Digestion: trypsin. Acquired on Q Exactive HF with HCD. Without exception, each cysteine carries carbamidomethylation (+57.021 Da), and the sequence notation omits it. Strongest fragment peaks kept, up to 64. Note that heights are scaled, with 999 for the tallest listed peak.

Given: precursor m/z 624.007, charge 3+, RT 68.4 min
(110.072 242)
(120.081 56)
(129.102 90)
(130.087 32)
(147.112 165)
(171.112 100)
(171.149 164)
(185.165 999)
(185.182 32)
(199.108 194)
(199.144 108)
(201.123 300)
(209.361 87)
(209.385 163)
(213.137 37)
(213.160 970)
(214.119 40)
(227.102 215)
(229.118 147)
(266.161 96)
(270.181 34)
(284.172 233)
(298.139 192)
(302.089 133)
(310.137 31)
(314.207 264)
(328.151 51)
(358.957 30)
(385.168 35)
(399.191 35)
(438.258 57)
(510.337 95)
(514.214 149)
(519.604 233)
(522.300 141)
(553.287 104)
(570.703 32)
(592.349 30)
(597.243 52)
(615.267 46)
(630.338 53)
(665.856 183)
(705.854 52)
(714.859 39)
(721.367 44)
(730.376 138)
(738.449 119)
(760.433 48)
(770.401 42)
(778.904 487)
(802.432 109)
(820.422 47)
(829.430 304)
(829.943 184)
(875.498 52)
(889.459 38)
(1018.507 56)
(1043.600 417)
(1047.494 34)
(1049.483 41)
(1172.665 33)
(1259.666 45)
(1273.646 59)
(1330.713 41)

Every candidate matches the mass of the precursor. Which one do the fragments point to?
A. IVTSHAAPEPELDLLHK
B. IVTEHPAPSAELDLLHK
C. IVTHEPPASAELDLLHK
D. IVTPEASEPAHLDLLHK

Choice D (IVTPEASEPAHLDLLHK). b and y ions matched to peaks: 8 for A, 8 for B, 8 for C and 17 for D.

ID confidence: almost certain
Peaks accounted for: H immonium 110.072; y1-H2O 129.102; y1-NH3 130.087; y1 147.112; internal-TP-CO 171.112; a2 185.165; internal-TP 199.108; internal-VT 201.123; b2 213.160; internal-PE 227.102; internal-LD 229.118; y2-H2O 266.161; y2 284.172; internal-PEA 298.139; internal-TPE-H2O 310.137; b3 314.207; internal-TPE 328.151; internal-PEAS 385.168; y7^2 438.258; y4 510.337; internal-PEASE 514.214; y14^3 519.604; y9^2 522.300; y15^3 553.287; y11^2 630.338; y12^2 665.856; y13-H2O^2 721.367; y13^2 730.376; y6 738.449; y14-NH3^2 770.401; y14^2 778.904; y15-H2O^2 820.422; y15^2 829.430; y7 875.498; y9 1043.600; y11 1259.666; y12 1330.713